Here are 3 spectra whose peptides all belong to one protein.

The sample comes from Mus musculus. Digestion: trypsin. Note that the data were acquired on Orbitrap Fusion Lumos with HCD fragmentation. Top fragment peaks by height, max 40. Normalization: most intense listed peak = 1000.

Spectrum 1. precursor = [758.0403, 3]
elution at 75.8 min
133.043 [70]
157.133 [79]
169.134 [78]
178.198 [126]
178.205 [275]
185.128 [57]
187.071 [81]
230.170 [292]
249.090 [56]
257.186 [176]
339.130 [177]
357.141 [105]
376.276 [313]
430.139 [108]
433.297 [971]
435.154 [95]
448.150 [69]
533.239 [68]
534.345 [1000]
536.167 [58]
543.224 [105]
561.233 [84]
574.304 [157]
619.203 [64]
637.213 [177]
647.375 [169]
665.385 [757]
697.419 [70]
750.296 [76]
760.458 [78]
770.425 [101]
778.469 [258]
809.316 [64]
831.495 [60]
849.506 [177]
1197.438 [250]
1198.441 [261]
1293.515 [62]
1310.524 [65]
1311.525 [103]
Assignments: y(1) +K(tmt) (376.276), y(2) +G (433.297), y(3) +T (534.345), y(4) +M (665.385), y(5) +L (778.469), y(6) +A (849.506), b(2) +AD (187.071), b(4) +C(cam)T (448.150), b(5) +I (561.233), b(7) +TM(ox) (809.316), b(11) (1197.438), b(12) +L (1310.524), y(4)-H2O (647.375), y(5)-H2O (760.458), y(6)-H2O (831.495), b(4)-H2O (430.139), b(5)-H2O (543.224), a(5) (533.239), int. LA-CO (157.133), int. LA (185.128), int. TM(ox) (249.090), int. TM(ox)AD (435.154), imm. C(cam) (133.043), intact tag (230.170), b(11) 13C (1198.441), b(12) 13C (1311.525)
Likeliest peptide: ADC(cam)TITM(ox)ADSDLLALMTGK(tmt)
P(correct): 0.99
Other contenders: none

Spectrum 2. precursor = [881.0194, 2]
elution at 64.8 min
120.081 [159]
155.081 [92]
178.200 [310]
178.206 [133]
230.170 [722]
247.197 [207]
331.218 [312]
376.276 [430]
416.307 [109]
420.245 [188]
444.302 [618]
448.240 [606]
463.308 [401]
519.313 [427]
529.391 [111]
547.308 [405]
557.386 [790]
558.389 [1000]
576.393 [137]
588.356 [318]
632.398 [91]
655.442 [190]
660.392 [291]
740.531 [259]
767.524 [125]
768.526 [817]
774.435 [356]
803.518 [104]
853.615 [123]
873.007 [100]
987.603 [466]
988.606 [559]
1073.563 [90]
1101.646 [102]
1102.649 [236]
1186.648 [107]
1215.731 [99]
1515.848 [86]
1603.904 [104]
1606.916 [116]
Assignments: y(1) +K(tmt) (376.276), y(2) +S (463.308), y(3) +I (576.393), y(6) +GGL (803.518), y(8) +PS (987.603), y(9) +N (1101.646), b(1) +(tmt)-W(diox) (448.240), b(2) +V (547.308), b(3) +I (660.392), b(4) +N (774.435), a(1) (420.245), a(2) (519.313), a(3) (632.398), intact tag (230.170), y(8) 13C (988.606)
Likeliest peptide: (tmt)-W(diox)VINPSGGLISK(tmt)
P(correct): 0.90
Other contenders: none

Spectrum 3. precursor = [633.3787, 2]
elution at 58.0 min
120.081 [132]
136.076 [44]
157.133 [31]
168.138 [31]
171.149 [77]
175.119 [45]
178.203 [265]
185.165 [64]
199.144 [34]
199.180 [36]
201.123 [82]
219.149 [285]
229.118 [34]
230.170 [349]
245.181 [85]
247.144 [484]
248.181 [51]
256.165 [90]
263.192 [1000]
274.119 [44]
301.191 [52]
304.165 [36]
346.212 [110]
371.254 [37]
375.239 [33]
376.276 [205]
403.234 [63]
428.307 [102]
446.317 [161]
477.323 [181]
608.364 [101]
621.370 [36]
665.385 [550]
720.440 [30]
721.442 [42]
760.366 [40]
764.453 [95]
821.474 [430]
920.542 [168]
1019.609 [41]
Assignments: y(1) +K(tmt) (376.276), y(2) +T (477.323), y(3) +M (608.364), y(4) +G (665.385), y(5) +V (764.453), y(6) +G (821.474), y(7) +V (920.542), y(8) +V (1019.609), b(2) +VF (247.144), b(3) +V (346.212), a(2) (219.149), int. VV-CO (171.149), int. VV (199.144), int. VVG (256.165), int. FVVG (403.234), imm. F (120.081), intact tag (230.170)
Likeliest peptide: VFVVGVGMTK(tmt)
P(correct): 0.99
Other contenders: none

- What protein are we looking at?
  Sterol carrier protein 2 (Scp2, P32020).

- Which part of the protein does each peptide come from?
  VFVVGVGMTK (14-23), WVINPSGGLISK (342-353), ADCTITMADSDLLALMTGK (493-511).

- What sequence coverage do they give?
  41 out of 547 residues (7%).